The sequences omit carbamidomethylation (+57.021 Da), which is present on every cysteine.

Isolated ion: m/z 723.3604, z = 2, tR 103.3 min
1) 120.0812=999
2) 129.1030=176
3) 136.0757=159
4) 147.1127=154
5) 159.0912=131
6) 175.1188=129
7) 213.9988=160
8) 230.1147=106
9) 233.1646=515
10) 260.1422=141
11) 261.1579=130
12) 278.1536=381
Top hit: IFTWTQLYDMK - probable, 90%
Elemental formula: C69H100N14O18S; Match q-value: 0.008; Measured neutral mass: 1444.706 Da; Order not fixed by the main ion series: I1-F2, T3-D9
Fragment annotation: y1 = 147.1127, y2 = 278.1536, b2 = 261.1579, y1-H2O = 129.1030, y2-H2O = 260.1422, a2 = 233.1646, internal TQ = 230.1147, Imm-F = 120.0812, Imm-Y = 136.0757, Imm-W = 159.0912

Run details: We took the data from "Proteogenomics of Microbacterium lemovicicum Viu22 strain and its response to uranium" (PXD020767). Organism(s): Microbacterium sp. LEw-1055. The sample: strain: Viu22. Cleaved with trypsin. The spectra were recorded on Q Exactive HF.